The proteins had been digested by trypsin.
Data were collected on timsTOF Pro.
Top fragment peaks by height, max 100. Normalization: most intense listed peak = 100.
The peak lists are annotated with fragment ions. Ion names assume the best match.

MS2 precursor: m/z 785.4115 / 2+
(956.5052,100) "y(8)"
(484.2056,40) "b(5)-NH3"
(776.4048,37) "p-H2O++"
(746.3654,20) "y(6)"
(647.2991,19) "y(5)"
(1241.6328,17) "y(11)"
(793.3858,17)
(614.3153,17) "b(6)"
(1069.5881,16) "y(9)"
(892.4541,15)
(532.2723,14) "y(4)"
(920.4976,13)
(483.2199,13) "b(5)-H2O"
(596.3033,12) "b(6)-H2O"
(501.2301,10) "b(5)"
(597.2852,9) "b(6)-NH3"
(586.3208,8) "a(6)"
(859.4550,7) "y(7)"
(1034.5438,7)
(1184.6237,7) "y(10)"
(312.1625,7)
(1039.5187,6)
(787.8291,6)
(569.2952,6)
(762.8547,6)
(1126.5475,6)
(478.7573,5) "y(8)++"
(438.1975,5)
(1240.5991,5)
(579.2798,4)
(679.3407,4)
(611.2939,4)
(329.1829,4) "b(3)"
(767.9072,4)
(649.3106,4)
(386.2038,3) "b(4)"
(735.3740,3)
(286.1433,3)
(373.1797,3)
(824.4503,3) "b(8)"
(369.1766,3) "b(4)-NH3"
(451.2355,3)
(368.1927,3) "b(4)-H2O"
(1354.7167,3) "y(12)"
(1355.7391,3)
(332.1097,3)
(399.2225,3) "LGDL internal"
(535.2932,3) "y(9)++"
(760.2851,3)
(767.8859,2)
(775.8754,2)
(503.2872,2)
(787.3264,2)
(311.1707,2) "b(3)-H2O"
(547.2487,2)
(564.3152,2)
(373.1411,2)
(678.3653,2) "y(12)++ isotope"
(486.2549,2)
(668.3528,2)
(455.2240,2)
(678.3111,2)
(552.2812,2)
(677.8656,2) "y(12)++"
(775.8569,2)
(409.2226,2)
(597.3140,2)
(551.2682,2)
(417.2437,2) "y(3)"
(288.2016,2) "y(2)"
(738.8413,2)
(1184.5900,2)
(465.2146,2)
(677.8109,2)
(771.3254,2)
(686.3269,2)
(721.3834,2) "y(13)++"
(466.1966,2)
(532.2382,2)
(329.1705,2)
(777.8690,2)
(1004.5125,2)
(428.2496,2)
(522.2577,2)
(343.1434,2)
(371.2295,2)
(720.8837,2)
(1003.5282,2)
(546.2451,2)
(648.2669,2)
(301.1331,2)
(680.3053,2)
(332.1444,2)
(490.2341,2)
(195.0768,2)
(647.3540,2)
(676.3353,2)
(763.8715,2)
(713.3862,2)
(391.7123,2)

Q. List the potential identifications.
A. QSLGDLPIVDDEIR
Estimated confidence: near certain
Also possible: none found
Probably co-isolated: SIMNSFVNDIFER [z=2] - 564.3152 y(4), 679.3407 y(5), 680.3053 b(6), 793.3858 y(6), 892.4541 y(7), 1039.5187 y(8), 1126.5475 y(9), 1240.5991 y(10)